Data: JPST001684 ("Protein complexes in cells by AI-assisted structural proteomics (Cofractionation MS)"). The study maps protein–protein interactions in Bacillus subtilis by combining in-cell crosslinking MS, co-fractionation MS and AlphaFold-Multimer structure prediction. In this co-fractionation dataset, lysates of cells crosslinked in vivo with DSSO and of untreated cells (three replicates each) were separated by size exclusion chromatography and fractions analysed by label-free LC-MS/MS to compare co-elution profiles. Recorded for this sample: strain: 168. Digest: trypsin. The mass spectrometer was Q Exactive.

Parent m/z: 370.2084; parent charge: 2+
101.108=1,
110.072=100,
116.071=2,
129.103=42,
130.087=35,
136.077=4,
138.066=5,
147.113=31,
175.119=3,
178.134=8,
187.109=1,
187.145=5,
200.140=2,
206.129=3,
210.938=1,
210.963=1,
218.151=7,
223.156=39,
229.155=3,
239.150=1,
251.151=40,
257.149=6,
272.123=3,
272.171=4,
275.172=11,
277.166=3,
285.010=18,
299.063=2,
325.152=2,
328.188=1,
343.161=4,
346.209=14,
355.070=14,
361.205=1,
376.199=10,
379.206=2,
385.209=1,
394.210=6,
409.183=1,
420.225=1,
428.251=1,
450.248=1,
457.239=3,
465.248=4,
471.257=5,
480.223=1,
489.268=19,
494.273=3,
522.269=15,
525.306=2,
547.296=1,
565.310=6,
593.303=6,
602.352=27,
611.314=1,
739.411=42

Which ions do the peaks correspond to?
y(1) +K: 147.11
y(2) +A: 218.15
y(3) +G: 275.17
y(4) +A: 346.21
y(5) +E(me): 489.27
y(6) +L: 602.35
b(2) +HL: 251.15
b(3) +E(me): 394.21
b(4) +A: 465.25
b(5) +G: 522.27
b(6) +A: 593.30
y(1)-H2O: 129.10
y(1)-NH3: 130.09
y(2)-H2O: 200.14
y(5)-H2O: 471.26
b(3)-H2O: 376.20
a(2): 223.16
a(5): 494.27
a(6): 565.31
parent-H2O^2+: 361.21
parent: 739.41
LE(me)-CO internal: 229.16
LE(me) internal: 257.15
E(me)AG internal: 272.12
LE(me)A internal: 328.19
E(me)AGA internal: 343.16
LE(me)AG internal: 385.21
immonium K: 101.11
immonium H: 110.07

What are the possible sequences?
{"HLE(me)AGAK": "90%"}

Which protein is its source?
Glyceraldehyde-3-phosphate dehydrogenase 1 (gapA, P09124), residues 109 to 115; number of other genes with the same peptide: 1.

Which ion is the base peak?
m/z 110.072 is immonium H: the immonium ion of histidine.

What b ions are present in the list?
b2, b3, b4, b5 and b6.

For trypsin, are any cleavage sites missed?
No site was missed.